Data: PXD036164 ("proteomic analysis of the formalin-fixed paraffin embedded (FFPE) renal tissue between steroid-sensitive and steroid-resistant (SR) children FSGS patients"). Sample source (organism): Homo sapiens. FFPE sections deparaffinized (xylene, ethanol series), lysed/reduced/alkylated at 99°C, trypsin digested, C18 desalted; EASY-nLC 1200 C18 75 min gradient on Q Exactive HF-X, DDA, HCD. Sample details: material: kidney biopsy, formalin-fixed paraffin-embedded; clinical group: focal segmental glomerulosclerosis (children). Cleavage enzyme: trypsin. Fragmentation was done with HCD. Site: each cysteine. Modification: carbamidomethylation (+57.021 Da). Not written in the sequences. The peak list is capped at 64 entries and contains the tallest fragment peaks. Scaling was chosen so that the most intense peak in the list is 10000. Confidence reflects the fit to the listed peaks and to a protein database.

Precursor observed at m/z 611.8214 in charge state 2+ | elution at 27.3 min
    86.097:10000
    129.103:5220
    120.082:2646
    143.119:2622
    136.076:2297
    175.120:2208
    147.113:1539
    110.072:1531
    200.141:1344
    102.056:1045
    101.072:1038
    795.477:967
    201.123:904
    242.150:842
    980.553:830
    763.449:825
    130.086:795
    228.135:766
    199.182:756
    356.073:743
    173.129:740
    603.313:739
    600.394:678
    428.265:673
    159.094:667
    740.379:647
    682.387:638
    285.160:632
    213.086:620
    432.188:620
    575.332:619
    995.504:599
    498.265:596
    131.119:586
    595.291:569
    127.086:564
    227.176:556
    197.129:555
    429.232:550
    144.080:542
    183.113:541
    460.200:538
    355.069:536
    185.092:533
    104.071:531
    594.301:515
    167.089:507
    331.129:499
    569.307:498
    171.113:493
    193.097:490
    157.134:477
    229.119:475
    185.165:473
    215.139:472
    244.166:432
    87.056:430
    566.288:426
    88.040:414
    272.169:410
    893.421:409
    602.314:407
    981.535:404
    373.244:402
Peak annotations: no ion series assigned
Possible peptides: no reliable match
Observed mass: 1221.628 Da